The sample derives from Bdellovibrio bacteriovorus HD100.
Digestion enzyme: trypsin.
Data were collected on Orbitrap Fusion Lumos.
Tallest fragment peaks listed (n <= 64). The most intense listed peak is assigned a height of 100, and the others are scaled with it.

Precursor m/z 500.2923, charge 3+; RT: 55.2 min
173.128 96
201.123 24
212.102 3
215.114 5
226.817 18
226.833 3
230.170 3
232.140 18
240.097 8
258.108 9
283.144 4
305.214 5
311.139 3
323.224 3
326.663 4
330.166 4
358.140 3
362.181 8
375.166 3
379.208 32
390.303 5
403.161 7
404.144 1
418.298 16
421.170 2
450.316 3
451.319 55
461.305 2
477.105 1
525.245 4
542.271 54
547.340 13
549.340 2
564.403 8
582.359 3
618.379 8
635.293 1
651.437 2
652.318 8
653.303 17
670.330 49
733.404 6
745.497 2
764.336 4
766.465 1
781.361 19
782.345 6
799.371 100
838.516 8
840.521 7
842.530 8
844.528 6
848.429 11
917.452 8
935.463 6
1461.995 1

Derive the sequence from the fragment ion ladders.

Neutral precursor mass: 1497.855 Da, from m/z 500.2923 at charge 3+.

y series from the C-terminal end, starting value H2O + H+ (19.018):
y1 451.319: +432.301 = K(+304.21)
y2 564.403: +113.084 = L/I
y3 651.437: +87.034 = S
y4 766.465: +115.028 = D
From: last y ion; to: whole peptide (MH+); difference: 732.40 = a gap, left open

With a proton (1.007) as the starting point, the b ladder from the N-terminus reads:
b1 418.298: +417.291 = L/I with the terminal +304.21
b2 547.340: +129.042 = E
b3 618.379: +71.039 = A
b4 733.404: +115.025 = D
b5 848.429: +115.025 = D
b6 935.463: +87.034 = S
Taking water and the last b ion from MH+ leaves 545.39 = a mass that would fit K(+304.21) + L/I

Matched peptide: (+304.21)-IEADDSIK(+304.21). Calculated mass: 1497.854 Da. Telling L from I takes more than these masses.

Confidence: almost certain
Ions assigned:
451.319  y1
564.403  y2
651.437  y3
766.465  y4
418.298  b1
547.340  b2
618.379  b3
733.404  b4
848.429  b5
935.463  b6
917.452  b6-H2O
390.303  a1
305.214  intact tag